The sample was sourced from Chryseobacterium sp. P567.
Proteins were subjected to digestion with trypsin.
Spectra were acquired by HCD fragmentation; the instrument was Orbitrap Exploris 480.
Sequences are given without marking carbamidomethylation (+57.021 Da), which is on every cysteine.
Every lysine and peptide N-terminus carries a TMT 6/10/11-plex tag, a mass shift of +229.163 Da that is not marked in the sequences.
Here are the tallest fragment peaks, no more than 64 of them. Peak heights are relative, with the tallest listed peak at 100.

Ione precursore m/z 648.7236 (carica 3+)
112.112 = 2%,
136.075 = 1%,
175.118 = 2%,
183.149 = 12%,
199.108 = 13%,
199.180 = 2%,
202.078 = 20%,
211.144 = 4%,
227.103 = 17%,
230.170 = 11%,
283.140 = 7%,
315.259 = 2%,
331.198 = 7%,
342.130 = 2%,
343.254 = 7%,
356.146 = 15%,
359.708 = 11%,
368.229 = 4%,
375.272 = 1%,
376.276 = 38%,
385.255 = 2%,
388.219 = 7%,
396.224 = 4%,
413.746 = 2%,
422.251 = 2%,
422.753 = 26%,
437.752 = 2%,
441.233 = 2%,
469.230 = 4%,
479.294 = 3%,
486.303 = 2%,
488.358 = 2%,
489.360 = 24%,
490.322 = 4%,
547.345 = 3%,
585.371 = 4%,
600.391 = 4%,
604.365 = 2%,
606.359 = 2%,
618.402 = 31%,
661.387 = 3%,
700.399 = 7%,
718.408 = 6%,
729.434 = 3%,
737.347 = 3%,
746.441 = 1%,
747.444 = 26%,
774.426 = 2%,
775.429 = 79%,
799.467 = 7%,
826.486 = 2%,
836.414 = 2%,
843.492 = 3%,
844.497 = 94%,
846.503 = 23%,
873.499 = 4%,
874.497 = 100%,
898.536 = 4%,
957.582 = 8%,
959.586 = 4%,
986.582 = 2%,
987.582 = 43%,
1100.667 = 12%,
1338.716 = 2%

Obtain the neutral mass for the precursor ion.
Multiplying (m/z − 1.00728) by 3 gives a neutral mass of 1943.149 Da.

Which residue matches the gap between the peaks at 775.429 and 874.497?
That is a gap of 99.068, so it matches valine (V) (residue mass 99.068).

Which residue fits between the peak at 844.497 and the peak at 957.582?
The peaks are 113.085 apart, matching leucine or isoleucine (L/I) with residue mass 113.084.

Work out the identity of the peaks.
- int. LP-CO, 183.149
- int. PE-CO, 199.108
- int. LP, 211.144
- int. PE, 227.103
- tag ion, 230.170
- a1, 315.259
- b1, 343.254
- int. PEE, 356.146
- y1, 376.276
- y5-H2O++, 413.746
- y5++, 422.753
- int. LPEE, 469.230
- y6++, 479.294
- y2, 489.360
- b2, 490.322
- b3, 547.345
- y8++, 585.371
- y3-H2O, 600.391
- b4, 604.365
- y3, 618.402
- b5, 661.387
- b6-H2O, 700.399
- b6, 718.408
- y4-H2O, 729.434
- y4, 747.444
- b7, 775.429
- y5-H2O, 826.486
- y5, 844.497
- a8, 846.503
- b8, 874.497
- y6, 957.582
- a9, 959.586
- b9, 987.582
- b10, 1100.667

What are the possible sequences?
IFGGGGGVILPEEIK - high, 99%

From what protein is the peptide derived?
Fused isobutyryl-CoA mutase (icmF, A0A1Z3W583, Chryseobacterium indologenes), residues 96 to 110.

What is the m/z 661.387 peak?
What appears at m/z 661.387 is b5, namely the first 5 residues (IFGGG), charge 1+.

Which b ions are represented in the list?
b1, b2, b3, b4, b5, b6, b7, b8, b9 and b10.

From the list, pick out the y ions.
y1, y2, y3, y4, y5, y6 and y8.